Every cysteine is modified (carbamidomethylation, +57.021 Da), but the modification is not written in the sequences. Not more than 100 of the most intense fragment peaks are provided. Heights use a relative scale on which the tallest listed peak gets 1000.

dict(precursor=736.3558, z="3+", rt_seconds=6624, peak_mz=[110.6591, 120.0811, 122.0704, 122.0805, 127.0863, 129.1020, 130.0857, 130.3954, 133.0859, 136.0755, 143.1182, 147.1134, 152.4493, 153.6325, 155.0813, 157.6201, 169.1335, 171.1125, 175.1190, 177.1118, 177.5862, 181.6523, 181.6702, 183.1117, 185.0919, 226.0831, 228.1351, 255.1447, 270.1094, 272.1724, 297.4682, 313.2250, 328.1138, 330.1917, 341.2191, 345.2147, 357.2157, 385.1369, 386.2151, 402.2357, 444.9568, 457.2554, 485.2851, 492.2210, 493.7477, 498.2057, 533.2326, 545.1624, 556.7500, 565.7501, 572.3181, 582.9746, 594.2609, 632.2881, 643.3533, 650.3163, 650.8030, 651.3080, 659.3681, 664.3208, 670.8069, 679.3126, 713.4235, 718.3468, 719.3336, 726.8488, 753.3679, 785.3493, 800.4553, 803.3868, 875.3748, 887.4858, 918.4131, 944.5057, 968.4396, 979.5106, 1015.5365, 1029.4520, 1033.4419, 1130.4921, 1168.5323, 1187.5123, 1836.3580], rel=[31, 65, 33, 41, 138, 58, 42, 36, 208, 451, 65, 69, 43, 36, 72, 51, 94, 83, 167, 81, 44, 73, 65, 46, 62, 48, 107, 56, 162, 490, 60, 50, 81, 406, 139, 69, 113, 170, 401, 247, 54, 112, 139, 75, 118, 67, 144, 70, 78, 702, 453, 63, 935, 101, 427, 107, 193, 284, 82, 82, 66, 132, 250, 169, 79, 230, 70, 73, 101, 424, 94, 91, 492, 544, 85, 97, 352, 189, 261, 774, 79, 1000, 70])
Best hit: LMQCVADGPGYAGSSPTLGPTK (99%)
Elemental formula: C94H151N25O32S2 | Precursor mass error: +2.6 ppm | Order not shown by the fragments: L1-V5, A6-G8, P9-G10, P16-L18, P20-T21
Fragment assignments:
129.1020: y1-H2O
130.0857: y1-NH3
136.0755: imm. Y
147.1134: y1
345.2147: y3
357.2157: y7++
402.2357: y4
632.2881: b5
713.4235: y7
800.4553: y8
875.3748: b8
887.4858: y9
944.5057: y10
1015.5365: y11
1029.4520: b10
Apparently also in the isolation window: LGIGPDDCASVNPR, charge 2, m/z 735.86; its peaks: b2 171.1125, y1 175.1190, y2 272.1724, b4 341.2191, y3 386.2151, y4 485.2851, y5 572.3181, y6 643.3533, y7 803.3868, y8 918.4131, y9 1033.4419, y10 1130.4921, y11 1187.5123

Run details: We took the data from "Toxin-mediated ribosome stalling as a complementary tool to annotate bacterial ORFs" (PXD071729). Species sampled: Mycobacterium tuberculosis H37Rv. The peptides result from digestion with trypsin. MS/MS acquired on Orbitrap Eclipse.